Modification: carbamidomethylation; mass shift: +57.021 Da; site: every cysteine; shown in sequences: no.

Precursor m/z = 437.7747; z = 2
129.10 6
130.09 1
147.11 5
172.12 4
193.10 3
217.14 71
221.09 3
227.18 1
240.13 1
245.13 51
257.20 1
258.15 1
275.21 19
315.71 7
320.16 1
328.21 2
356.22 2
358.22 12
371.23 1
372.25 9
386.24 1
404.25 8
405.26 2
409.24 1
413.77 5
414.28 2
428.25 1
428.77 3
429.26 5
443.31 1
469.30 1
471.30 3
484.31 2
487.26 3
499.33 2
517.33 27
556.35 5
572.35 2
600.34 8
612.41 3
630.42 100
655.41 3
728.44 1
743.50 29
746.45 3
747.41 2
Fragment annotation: y1-H2O 129.10 | y1-NH3 130.09 | y1 147.11 | a2 217.14 | internal-LL 227.18 | internal-EK-H2O 240.13 | b2 245.13 | y2-H2O 257.20 | internal-EK 258.15 | y2 275.21 | y5++ 315.71 | internal-LLE 356.22 | b3 358.22 | internal-LEK 371.23 | y6++ 372.25 | y3-H2O 386.24 | y3 404.25 | parent-H2O++ 428.77 | parent-NH3++ 429.26 | a4 443.31 | internal-LLLE 469.30 | b4 471.30 | internal-LLEK 484.31 | y4-H2O 499.33 | y4 517.33 | a5 572.35 | b5 600.34 | y5-H2O 612.41 | y5 630.42 | b6 728.44 | y6 743.50
Rank 1: MLLLEKK
Probability correct: 99%
Mods: none
Formula: C40H75N9O10S
Mass error: -1.0 ppm
Bonds covered: 6 of 6
Neutral mass: 873.535 Da
Residues the ladder does not order: none

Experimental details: Fragmented using HCD. No biological sample was used; the peptides were synthesised.